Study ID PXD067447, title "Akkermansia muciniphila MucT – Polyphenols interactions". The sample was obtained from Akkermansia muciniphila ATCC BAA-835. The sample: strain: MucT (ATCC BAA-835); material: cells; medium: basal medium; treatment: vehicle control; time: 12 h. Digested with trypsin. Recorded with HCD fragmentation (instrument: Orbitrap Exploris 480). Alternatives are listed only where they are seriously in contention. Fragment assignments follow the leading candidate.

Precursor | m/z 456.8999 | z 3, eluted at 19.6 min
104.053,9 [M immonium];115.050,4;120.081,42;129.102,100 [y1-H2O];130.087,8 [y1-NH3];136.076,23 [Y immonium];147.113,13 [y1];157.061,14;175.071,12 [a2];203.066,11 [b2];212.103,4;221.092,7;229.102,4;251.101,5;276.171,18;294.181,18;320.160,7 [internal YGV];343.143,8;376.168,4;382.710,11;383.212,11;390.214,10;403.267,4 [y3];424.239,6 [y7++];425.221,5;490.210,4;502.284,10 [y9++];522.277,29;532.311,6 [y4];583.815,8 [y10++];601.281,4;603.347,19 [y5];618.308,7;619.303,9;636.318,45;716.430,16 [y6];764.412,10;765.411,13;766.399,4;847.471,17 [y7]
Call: SDYGVMLAEKQK
Confidence: high
PTMs: none; Molecular formula: C59H97N15O20S; Explained intensity: 48%; Cleavages seen: 8 of 11; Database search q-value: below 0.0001; Source protein: Small ribosomal subunit protein uS4 (rpsD, B2UNG3); Neutral mass: 1367.678 Da; Order taken from the database: S1-D2, G4-V5, K10-Q11
Looks chimeric with: FKNPMFK, charge 2, m/z 456.25; its peaks: b2 276.171, y2 294.181, b3 390.214, y3 425.221, y4 522.277, b5 618.308, y5 636.318, y6 764.412